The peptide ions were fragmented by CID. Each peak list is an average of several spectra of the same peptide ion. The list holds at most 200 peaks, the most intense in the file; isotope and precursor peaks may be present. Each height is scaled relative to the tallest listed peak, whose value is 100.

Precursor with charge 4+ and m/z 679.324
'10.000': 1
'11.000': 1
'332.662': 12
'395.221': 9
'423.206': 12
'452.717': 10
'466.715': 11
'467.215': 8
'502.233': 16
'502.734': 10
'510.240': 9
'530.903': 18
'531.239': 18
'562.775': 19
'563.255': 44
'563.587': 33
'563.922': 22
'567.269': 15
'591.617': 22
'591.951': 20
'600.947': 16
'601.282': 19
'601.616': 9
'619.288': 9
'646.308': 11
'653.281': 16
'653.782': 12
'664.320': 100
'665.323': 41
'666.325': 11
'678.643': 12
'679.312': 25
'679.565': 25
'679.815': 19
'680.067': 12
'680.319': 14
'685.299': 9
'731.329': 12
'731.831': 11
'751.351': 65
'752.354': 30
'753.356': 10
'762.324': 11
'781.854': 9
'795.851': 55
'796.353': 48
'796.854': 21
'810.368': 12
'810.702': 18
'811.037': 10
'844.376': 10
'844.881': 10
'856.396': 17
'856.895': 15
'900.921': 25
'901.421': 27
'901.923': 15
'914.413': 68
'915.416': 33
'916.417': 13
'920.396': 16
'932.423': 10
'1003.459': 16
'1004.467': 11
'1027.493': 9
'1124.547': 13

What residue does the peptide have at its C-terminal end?
Lysine, symbol K.

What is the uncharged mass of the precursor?
Multiplying (m/z − 1.00728) by 4 gives a neutral mass of 2713.267 Da.

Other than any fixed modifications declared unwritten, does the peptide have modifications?
No, nothing to report.

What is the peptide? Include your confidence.
VWHSHDGLAPHSHEPIYSPGDFTK - very strong

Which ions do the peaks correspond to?
y6: 664.320
y8: 914.413
y7: 751.351
b14 2+: 795.851
b14 2+ M+1: 796.353
b15 3+: 563.255
y6 M+1: 665.323
b15 3+ M+1: 563.587
y8 M+1: 915.416
y7 M+1: 752.354
b16 2+ M+1: 901.421
prec 4+ M+1: 679.565
b16 2+: 900.921
prec 4+: 679.312
b15 3+ M+2: 563.922
b14 2+ M+2: 796.854
b16 3+ M+1: 601.282
y10 2+: 562.775
prec 4+ M+2: 679.815
y22 3+ M+1: 810.702
b14 3+ M+1: 531.239
b14 3+: 530.903
y15 2+: 856.396
b16 3+: 600.947
b9 2+: 502.233
b9: 1003.459
y15 2+ M+1: 856.895
b16 2+ M+2: 901.923
y5: 567.269
y10: 1124.547
y8 M+2: 916.417
b3: 423.206
y22 3+: 810.368
b13 2+: 731.329
prec 4+ M+3: 680.067
y6 2+: 332.662
b8 2+: 466.715
b13 2+ M+1: 731.831
b9 M+1: 1004.467
b6: 762.324
y6-H2O: 646.308
y6 M+2: 666.325
b15 2+: 844.376
b9 2+ M+1: 502.734
b15 2+ M+1: 844.881
y22 3+ M+2: 811.037
b8: 932.423
y7 M+2: 753.356
y9: 1027.493
b4: 510.240
PHSHEP internal: 685.299
b16 3+ M+2: 601.616
y3: 395.221
b11 2+: 619.288
b8 2+ M+1: 467.215

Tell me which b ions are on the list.
b3, b4, b6, b8, b9, b11, b13, b14, b15 and b16.

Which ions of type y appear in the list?
y3, y5, y6, y7, y8, y9, y10, y15 and y22.